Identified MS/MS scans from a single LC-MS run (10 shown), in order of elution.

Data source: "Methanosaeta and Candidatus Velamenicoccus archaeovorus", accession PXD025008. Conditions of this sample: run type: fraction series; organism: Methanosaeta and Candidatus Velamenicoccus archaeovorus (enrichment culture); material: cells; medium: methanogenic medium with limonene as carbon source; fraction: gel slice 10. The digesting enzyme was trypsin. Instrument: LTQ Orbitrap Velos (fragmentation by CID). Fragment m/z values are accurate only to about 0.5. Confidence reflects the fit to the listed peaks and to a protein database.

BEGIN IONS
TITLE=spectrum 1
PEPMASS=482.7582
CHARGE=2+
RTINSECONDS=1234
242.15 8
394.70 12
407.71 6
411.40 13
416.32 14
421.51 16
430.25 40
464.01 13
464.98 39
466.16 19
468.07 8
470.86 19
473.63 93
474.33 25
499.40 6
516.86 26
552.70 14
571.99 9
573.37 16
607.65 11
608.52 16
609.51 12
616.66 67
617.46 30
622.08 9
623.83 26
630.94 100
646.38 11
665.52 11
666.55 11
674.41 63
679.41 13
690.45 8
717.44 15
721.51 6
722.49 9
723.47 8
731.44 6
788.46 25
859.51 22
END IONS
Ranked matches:
  IKEQFAAAS (prob. 0.98)
Mass error: -0.7 ppm | Observed mass: 963.502 Da
Fragment ions:
b2 242.15
b8++ 430.25
prec-H2O++ 473.63
b4 499.40
b5 646.38
b6 717.44
b7 788.46
b8 859.51

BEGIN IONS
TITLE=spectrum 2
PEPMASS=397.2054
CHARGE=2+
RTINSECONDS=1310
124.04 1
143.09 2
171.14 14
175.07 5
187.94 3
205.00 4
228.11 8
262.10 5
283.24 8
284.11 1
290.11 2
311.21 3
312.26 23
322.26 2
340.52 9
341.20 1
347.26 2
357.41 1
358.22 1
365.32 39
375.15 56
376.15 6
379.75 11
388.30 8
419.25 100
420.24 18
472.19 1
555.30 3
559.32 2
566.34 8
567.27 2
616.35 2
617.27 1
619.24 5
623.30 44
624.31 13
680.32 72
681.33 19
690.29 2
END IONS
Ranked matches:
  LGGM[+15.9949]PFR (prob. 0.99)
Mass error: +1.3 ppm | Observed mass: 792.396 Da
Fragment ions:
a2 143.09
b2 171.14
y1 175.07
b3 228.11
y5++ 312.26
y2 322.26
y6++ 340.52
b4 375.15
b4 M+1 376.15
prec-H2O++ 388.30
y3 419.25
y3 M+1 420.24
b5 472.19
y4 566.34
y4 M+1 567.27
b6 619.24
y5 623.30
y5 M+1 624.31
y6 680.32
y6 M+1 681.33

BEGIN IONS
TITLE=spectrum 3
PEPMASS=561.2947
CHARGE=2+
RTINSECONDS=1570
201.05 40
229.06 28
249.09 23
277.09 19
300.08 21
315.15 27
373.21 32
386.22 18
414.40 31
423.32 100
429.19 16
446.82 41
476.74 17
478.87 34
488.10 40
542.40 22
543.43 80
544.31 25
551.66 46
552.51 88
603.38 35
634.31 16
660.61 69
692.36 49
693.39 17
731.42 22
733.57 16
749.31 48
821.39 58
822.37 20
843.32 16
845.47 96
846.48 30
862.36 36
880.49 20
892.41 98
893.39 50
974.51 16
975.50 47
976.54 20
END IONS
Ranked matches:
  FENKDDILK (prob. 0.99)
Mass error: -1.4 ppm | Observed mass: 1120.575 Da
Fragment ions:
a2 249.09
b2 277.09
y3 373.21
y7++ 423.32
prec-H2O++ 552.51
y5 603.38
b5 634.31
y6 731.42
b6 749.31
y7 845.47
y7 M+1 846.48
b7 862.36
y8 974.51
b8 975.50
b8 M+1 976.54

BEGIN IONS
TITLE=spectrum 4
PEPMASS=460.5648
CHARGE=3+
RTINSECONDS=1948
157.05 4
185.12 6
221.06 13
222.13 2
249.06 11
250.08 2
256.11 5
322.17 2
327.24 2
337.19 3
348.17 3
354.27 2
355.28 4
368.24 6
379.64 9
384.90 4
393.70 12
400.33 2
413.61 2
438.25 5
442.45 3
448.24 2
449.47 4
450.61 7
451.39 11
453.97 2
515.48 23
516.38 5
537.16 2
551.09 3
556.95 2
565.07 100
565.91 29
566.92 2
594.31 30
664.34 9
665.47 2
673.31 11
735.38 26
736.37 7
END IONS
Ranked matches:
  DKEGNEIGVFSGK (prob. 0.90)
Mass error: -0.2 ppm | Observed mass: 1378.673 Da
Fragment ions:
b6++ 337.19
b7++ 393.70
y4 438.25
y6 594.31
b6 673.31

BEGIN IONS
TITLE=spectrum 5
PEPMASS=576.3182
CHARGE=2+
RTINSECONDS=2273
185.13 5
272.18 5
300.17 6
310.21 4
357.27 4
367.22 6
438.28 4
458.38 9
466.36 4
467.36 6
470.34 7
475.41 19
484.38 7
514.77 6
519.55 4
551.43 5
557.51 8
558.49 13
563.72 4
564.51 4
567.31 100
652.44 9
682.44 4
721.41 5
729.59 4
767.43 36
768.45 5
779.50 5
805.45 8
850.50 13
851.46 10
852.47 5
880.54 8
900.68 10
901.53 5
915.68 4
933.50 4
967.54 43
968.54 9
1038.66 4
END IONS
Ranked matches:
  LASIDTIQYK (prob. 0.99)
Mass error: -1.3 ppm | Observed mass: 1150.622 Da
Fragment ions:
b2 185.13
b3 272.18
y2 310.21
a4 357.27
b4-H2O 367.22
y3 438.28
y8-H2O++ 475.41
y8++ 484.38
y4 551.43
prec-H2O++ 567.31
y5 652.44
y6 767.43
y6 M+1 768.45
y7 880.54
y8 967.54
y8 M+1 968.54
y9 1038.66

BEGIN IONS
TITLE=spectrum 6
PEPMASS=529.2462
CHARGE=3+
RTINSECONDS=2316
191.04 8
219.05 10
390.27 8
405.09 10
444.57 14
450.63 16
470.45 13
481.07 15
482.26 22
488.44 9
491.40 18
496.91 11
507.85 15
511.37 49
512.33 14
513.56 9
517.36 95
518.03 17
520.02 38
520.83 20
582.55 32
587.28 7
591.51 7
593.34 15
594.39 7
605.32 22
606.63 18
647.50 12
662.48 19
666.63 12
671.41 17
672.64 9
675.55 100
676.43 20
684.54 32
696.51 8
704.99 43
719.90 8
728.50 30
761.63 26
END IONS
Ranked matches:
  AFWSTTDTANTNTR (prob. 0.99)
Mass error: -0.0 ppm | Observed mass: 1584.717 Da
Fragment ions:
b2 219.05
y3 390.27
b3 or b7++ 405.09
y4 or b9++ 491.40
y11-H2O++ 582.55
y5-H2O 587.28
y11++ 591.51
b5 593.34
b5 M+1 594.39
y5 605.32
y12-H2O++ 675.55
y12++ 684.54

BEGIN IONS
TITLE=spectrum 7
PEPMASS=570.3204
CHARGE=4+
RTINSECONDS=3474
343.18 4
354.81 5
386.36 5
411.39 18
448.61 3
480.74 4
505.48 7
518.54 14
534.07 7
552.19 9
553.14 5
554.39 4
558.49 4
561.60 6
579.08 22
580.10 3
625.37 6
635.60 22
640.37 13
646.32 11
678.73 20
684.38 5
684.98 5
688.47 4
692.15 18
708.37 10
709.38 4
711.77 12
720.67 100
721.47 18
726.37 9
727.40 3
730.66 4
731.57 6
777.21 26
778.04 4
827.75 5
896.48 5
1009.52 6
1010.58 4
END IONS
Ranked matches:
  AGVDPNATLGLLPDAEIDKLKK (prob. 0.90)
Mass error: -2.4 ppm | Observed mass: 2277.252 Da
Fragment ions:
b4 343.18
b11++ 505.48
y14+++ 518.54
y15+++ 552.19
y10++ 579.08
b7 625.37
y11++ 635.60
y18+++ 646.32
y12++ 692.15
b8-H2O 708.37
y13++ 720.67
b8 726.37
b8 M+1 727.40
y14++ 777.21
y15++ 827.75
b10 896.48
b11 1009.52
b11 M+1 1010.58

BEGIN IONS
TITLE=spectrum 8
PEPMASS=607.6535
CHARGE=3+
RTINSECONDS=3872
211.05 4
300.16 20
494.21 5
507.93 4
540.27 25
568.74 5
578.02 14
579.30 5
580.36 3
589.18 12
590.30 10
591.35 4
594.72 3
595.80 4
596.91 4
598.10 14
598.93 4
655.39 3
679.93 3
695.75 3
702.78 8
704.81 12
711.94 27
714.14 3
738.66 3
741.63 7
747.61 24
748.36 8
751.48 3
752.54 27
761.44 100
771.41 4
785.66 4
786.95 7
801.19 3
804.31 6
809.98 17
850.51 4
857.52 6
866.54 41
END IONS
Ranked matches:
  ISLMNIGDKGYTEVPLA (prob. 0.90)
Mass error: -0.2 ppm | Observed mass: 1819.939 Da
Fragment ions:
y3 300.16
b11++ 596.91
b6-NH3 655.39
b13++ 711.94
b14-H2O++ 752.54
b14++ 761.44
b15++ 809.98
b16++ 866.54

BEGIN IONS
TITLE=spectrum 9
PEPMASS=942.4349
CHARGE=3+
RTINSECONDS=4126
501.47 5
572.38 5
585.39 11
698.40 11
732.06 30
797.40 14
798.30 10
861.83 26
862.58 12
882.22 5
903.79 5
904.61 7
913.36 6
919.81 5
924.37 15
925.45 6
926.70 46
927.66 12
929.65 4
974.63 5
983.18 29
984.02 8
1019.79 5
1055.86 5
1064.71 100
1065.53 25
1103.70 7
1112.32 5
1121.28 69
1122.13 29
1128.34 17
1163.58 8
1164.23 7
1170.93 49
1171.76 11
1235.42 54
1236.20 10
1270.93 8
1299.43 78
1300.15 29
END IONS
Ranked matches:
  DIGAEVIYLEEMPEEERGEM[+15.9949]KAEAA (prob. 0.90)
  DIGAEVIYLEEM[+15.9949]PEEERGEMKAEAA (prob. 0.10)
Mass error: +1.6 ppm | Observed mass: 2824.283 Da
Fragment ions (best match):
b6 585.39
b7 698.40
y13++ 732.06
y14++ 797.40
y15++ 861.83
b16++ 924.37
y16++ 926.70
b9 974.63
y17++ 983.18
y18++ 1064.71
b10 1103.70
y19++ 1121.28
y20++ 1170.93
y21++ 1235.42
y22++ 1270.93
y23++ 1299.43

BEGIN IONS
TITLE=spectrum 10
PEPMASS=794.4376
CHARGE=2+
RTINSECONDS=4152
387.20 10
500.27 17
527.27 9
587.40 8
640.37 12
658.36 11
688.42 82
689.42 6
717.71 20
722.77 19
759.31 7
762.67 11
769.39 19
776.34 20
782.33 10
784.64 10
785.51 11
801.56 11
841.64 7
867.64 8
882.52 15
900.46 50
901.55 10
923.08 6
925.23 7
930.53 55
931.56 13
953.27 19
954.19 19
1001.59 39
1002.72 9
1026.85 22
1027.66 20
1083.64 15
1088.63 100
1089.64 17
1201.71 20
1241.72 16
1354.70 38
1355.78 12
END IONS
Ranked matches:
  SGLEISAEIPLMISK (prob. 0.99)
Mass error: +1.1 ppm | Observed mass: 1586.861 Da
Fragment ions:
b4 387.20
b5 500.27
b6 587.40
b7-H2O 640.37
b7 658.36
y6 688.42
y6 M+1 689.42
y13++ 722.77
a8 759.31
b8-H2O 769.39
prec-H2O++ 785.51
y7 801.56
b9-H2O 882.52
b9 900.46
b9 M+1 901.55
y8 930.53
y8 M+1 931.56
y9 1001.59
y9 M+1 1002.72
y10 1088.63
y10 M+1 1089.64
y11 1201.71
b12 1241.72
b13 1354.70
b13 M+1 1355.78